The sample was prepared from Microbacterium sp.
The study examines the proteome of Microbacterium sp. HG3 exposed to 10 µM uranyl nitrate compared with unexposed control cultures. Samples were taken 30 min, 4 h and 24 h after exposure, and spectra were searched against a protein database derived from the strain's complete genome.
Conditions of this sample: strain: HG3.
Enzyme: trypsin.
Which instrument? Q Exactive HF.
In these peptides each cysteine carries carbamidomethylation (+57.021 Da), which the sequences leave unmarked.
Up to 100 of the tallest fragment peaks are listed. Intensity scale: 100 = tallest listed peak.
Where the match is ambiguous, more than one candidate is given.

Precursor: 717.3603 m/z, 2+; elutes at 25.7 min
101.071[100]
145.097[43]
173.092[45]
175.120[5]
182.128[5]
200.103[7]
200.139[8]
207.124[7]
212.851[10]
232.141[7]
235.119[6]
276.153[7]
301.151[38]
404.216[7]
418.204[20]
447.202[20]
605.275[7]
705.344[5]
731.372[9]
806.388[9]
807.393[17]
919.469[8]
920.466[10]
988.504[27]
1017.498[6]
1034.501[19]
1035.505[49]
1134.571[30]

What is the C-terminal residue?
Lysine (K).

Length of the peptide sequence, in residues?
Residues: 13.

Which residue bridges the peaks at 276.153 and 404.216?
They sit 128.063 apart, and that matches glutamine (Q) (residue mass 128.059).

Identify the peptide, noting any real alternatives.
TAQVDLTETAQEK
Estimated confidence: very high, 99%

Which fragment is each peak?
imm. Q (101.071); a2 (145.097); b2 (173.092); y2 (276.153); b3 (301.151); y3 (404.216); y6 (705.344); y7 (806.388); y8 (919.469); y9 (1034.501)

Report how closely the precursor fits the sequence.
theoretical_mz=717.3596; error=+1.0 ppm.

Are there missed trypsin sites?
Missed sites: 0.

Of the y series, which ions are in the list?
y2, y3, y6, y7, y8 and y9.